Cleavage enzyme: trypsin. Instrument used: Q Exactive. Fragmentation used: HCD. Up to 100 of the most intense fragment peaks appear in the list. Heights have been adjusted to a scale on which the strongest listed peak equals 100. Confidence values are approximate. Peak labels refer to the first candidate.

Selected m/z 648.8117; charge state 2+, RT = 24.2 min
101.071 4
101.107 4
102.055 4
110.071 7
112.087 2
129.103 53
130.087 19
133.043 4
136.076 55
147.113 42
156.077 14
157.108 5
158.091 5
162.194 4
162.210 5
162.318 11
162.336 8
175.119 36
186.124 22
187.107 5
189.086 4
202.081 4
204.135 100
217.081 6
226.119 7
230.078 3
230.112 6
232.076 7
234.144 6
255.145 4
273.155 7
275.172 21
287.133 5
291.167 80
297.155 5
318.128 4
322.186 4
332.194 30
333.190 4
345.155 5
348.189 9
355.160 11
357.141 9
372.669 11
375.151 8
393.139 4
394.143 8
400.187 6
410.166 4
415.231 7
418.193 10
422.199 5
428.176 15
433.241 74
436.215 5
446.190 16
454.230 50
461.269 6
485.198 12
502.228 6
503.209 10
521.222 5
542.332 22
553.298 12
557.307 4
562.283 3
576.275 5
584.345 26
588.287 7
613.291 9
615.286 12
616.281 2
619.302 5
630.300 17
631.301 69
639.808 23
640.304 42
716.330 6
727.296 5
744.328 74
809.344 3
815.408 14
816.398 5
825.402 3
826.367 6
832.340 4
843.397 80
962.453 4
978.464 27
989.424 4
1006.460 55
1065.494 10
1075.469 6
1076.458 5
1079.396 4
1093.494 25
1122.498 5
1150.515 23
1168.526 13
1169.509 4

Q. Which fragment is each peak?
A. 147.11 is y1 +K | 204.14 is y2 +G | 291.17 is y3 +S | 454.23 is y4 +Y | 553.30 is y5 +V | 615.29 is b5 | 744.33 is b6 +E | 372.67 is b6²⁺ | 843.40 is b7 +V | 422.20 is b7²⁺ | 1006.46 is b8 +Y | 1093.49 is b9 +S | 1150.52 is b10 +G | 129.10 is y1-H2O | 130.09 is y1-NH3 | 186.12 is y2-H2O | 187.11 is y2-NH3 | 273.16 is y3-H2O | 1122.50 is y10-H2O | 727.30 is b6-NH3 | 826.37 is b7-NH3 | 989.42 is b8-NH3 | 1076.46 is b9-NH3 | 716.33 is a6 | 978.46 is a8 | 1065.49 is a9 | 639.81 is parent-H2O²⁺ | 640.30 is parent-NH3²⁺ | 101.11 is imm K | 102.06 is imm E | 112.09 is imm R-NH3 | 136.08 is imm Y

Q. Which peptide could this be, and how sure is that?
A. {"RENTNEVYSGK": 0.99}

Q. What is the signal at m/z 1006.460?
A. What appears at m/z 1006.460 is b8, namely the first 8 residues (RENTNEVY), charge 1+.

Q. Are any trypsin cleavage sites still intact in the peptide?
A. It contains 1, located after R1.

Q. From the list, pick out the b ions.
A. b5, b6, b7, b8, b9 and b10.

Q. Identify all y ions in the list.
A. y1, y2, y3, y4 and y5.